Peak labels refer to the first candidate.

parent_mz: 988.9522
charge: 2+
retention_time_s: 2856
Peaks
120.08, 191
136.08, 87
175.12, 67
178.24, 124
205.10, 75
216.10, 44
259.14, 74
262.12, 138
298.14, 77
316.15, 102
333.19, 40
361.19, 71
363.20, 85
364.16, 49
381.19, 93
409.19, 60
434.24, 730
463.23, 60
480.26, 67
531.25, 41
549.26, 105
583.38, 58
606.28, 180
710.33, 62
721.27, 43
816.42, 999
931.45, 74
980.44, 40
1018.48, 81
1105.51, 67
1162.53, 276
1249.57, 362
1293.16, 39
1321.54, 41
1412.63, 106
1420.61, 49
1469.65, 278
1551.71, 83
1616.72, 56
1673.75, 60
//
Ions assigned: 175.12 = y1, 363.20 = y3, 434.24 = y4, 549.26 = y5, 606.28 = y6, 816.42 = y8, 931.45 = y9, 1018.48 = y10, 1105.51 = y11, 1162.53 = y12, 1249.57 = y13, 1412.63 = y14, 1469.65 = y15, 1616.72 = y16, 1673.75 = y17, 361.19 = b4, 259.14 = y2-NH3, 531.25 = y5-H2O, 710.33 = b7-H2O, 333.19 = a4, 980.44 = parent-NH3^2, 205.10 = GF internal, 262.12 = GFG internal, 409.19 = GFGF internal, 120.08 = imm. F, 136.08 = imm. Y
Call: VGFGFGYSGSSDPLGN(deam)ASTR
ID confidence: confident, 99%
Modifications: deamidation on N16 | Molecular formula: C86H125N23O31 | Backbone bonds with an ion: 15 of 19 | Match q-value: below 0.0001 | Neutral mass: 1975.890 Da | Residues the ladder does not order: V1-F3, P13-L14, S18-T19

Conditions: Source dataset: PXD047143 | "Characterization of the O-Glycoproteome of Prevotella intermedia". Sample source (organism): Prevotella intermedia ATCC 25611 = DSM 20706. Recorded for this sample: strain: ATCC 25611. For digestion, trypsin was used. MS instrument: Orbitrap Fusion Lumos.